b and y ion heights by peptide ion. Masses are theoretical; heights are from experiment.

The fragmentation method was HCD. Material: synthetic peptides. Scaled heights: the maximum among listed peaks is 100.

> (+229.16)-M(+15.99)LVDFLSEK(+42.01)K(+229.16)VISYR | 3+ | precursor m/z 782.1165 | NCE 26
175.119 18 y1
338.182 5 y2
377.206 14 b1
425.214 13 y3
490.290 5 b2
538.298 7 y4
582.869 31 y7(2+)
589.358 4 b3
637.367 5 y5
690.906 11 y9(2+)
704.385 36 b4
747.448 10 y10(2+)
820.982 100 y11(2+)
851.453 5 b5
854.491 12 b10(2+)
878.496 12 y12(2+)
904.026 10 b11(2+)
928.030 11 y13(2+)
960.568 15 b12(2+)
984.572 23 y14(2+)
1004.084 5 b13(2+)
1085.615 11 b14(2+)
1180.612 5 b8

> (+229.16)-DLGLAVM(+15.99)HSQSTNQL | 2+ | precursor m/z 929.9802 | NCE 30
260.160 9 y2
345.197 100 b1
374.203 8 y3
458.281 19 b2
515.303 73 b3
541.797 12 b8(2+)
585.313 32 b9(2+)
628.387 50 b4
649.342 51 b10(2+)
692.858 35 b11(2+)
699.424 83 b5
743.382 9 b12(2+)
798.492 100 b6
800.404 52 b13(2+)
864.433 99 b14(2+)
914.433 22 y8
945.528 46 b7
1061.468 9 y9
1082.587 21 b8
1169.619 9 b9
1514.763 7 y14

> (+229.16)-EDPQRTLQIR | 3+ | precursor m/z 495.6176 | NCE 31
175.119 5 y1
359.213 2 b1
428.230 1 b5(2+)
474.240 56 b2
506.307 100 y8(2+)
529.346 1 y4
599.325 4 b8(2+)
630.393 2 y5
655.867 1 b9(2+)

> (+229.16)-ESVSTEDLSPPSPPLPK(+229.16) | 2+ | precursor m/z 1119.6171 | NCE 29
359.213 7 b1
376.276 3 y1
446.245 4 b2
473.328 77 y2
531.331 10 y8(2+)
545.313 11 b3
586.413 3 y3
632.345 5 b4
683.465 7 y4
733.393 5 b5
780.518 77 y5
862.436 9 b6
867.550 6 y6
964.603 10 y7
977.462 35 b7
1061.656 100 y8
1090.547 27 b8
1148.688 16 y9
1177.579 100 b9
1261.772 11 y10
1274.631 3 b10
1376.799 3 y11
1458.716 21 b12
1505.841 1 y12
1606.889 1 y13
1693.921 1 y14
1765.906 6 b15

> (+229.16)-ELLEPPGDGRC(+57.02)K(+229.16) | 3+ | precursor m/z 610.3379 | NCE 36
268.657 1 y2(2+)
359.213 16 b1
375.218 100 y4(2+)
376.276 14 y1
432.732 2 y5(2+)
461.242 1 y6(2+)
472.297 19 b2
509.769 5 y7(2+)
536.306 10 y2
558.295 93 y8(2+)
585.381 25 b3
622.816 5 y9(2+)
647.354 2 b10(2+)
679.358 6 y10(2+)
714.424 76 b4
735.900 9 y11(2+)
749.429 4 y4
811.476 2 b5
1018.530 4 y7
1080.578 15 b8
1115.583 14 y8
1244.625 2 y9

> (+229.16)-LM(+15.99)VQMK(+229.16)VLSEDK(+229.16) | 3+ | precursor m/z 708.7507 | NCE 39
343.254 54 b1
376.276 100 y1
490.290 12 b2
491.303 27 y2
589.358 8 b3
603.361 12 b6(2+)
620.345 12 y3
638.897 15 y7(2+)
652.895 8 b7(2+)
704.418 23 y8(2+)
707.377 46 y4
717.417 4 b4
768.447 12 y9(2+)
817.475 4 b10(2+)
817.981 15 y10(2+)
820.461 35 y5
874.988 8 b11(2+)
919.530 15 y6

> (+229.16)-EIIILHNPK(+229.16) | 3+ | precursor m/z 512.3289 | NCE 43
237.168 7 y2(2+)
359.213 45 b1
362.719 2 y4(2+)
376.276 54 y1
472.297 76 b2
473.328 100 y2
585.381 90 b3
587.371 11 y3
698.465 51 b4
724.430 2 y4
811.549 14 b5

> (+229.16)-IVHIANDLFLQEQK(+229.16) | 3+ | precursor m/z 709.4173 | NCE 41
290.194 40 b3(2+)
343.254 12 b1
346.736 16 b4(2+)
376.276 21 y1
382.255 15 b5(2+)
439.276 13 b6(2+)
442.323 35 b2
496.790 100 b7(2+)
504.334 21 y2
553.332 8 b8(2+)
579.382 62 b3
626.866 1 b9(2+)
633.377 19 y3
692.466 10 b4
761.435 14 y4
763.503 4 b5
874.520 9 y5
877.546 1 b6
992.573 7 b7
1021.588 4 y6
1105.657 2 b8

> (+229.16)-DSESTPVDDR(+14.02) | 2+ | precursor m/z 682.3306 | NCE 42
189.135 78 y1
304.162 100 y2
345.197 20 b1
419.188 3 y3
432.229 9 b2
561.272 14 b3
615.310 5 y5
648.304 13 b4
716.357 1 y6
749.352 11 b5
803.389 4 y7
945.473 1 b7
1019.464 3 y9
1060.500 2 b8

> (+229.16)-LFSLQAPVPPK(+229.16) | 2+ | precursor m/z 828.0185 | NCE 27
343.254 11 b1
376.276 12 y1
473.328 6 y2
490.323 8 b2
570.381 100 y3
577.355 8 b3
669.450 2 y4
690.439 12 b4
766.502 40 y5
818.497 27 b5
837.540 16 y6
889.534 48 b6
965.598 6 y7
986.587 2 b7
1078.682 2 y8
1085.656 31 b8
1165.714 2 y9
1312.783 2 y10